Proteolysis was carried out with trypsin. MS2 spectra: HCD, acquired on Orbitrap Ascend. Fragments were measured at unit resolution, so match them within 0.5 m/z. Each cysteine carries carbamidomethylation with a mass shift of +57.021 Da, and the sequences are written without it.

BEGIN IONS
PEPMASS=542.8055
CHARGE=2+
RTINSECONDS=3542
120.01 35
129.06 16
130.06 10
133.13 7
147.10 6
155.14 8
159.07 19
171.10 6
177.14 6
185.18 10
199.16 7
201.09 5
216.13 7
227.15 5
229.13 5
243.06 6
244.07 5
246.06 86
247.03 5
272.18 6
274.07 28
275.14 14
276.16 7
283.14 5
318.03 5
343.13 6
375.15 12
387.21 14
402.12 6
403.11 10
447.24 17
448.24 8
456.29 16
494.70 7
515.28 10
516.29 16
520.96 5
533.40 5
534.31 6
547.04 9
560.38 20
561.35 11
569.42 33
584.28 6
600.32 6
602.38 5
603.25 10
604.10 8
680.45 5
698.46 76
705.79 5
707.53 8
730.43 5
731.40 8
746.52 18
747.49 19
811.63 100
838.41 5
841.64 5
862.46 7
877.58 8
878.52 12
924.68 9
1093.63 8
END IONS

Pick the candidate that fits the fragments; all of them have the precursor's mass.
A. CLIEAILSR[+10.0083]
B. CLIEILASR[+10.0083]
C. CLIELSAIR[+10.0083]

B, sequence CLIEILASR[+10.0083]. Per candidate, the matched b and y ions number 9 for A, 12 for B and 10 for C.

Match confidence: 99%
Fragment ions:
185.18: y1
272.18: y2
343.13: y3
456.29: y4
569.42: y5
698.46: y6
811.63: y7
924.68: y8
274.07: b2
387.21: b3
516.29: b4
680.45: y6-H2O
133.13: a1
246.06: a2